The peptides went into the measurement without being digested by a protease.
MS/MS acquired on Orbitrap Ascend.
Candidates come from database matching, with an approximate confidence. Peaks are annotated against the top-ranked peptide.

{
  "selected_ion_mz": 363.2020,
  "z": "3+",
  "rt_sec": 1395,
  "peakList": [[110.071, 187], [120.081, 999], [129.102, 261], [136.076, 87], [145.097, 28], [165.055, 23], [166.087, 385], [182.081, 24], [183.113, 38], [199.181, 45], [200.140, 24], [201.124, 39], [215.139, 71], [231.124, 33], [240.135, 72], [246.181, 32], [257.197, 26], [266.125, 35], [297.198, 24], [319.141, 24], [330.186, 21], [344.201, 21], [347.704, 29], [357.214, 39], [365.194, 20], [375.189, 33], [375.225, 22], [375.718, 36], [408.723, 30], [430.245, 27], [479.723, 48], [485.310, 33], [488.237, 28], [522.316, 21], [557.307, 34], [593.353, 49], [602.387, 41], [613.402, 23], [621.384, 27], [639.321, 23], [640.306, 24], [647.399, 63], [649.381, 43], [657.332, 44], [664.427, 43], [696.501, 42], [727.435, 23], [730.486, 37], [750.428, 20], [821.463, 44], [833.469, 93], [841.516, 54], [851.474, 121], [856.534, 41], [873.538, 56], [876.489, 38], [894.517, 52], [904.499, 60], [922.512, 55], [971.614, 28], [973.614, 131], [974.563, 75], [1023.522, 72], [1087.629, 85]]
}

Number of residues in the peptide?
It contains 9 residues.

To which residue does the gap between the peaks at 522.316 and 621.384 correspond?
The step is 99.068; valine (V) has residue mass 99.068 and matches it.

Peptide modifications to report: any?
No, nothing to report.

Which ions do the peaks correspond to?
immonium H = 110.07; immonium F = 120.08; b2++ = 129.10; y1+ = 166.09; b2+ = 257.20; internal HQ = 266.13; internal HQV = 365.19; b6++ = 375.72; b4+ = 522.32; b5+ = 621.38; b6+ = 750.43; b7-H2O+ = 833.47; b7+ = 851.47; a8+ = 894.52; b8-H2O+ = 904.50; b8+ = 922.51

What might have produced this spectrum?
* KKHQVETAF (very high, 99%)

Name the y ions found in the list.
y1.

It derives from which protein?
E3 ubiquitin-protein ligase TRIM15 (TRIM15, Q9C019), residues 165 to 173.

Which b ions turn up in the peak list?
b2, b4, b5, b6, b7 and b8.

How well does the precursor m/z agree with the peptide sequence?
Calculation gives m/z 363.2013, hence an error of +1.8 ppm.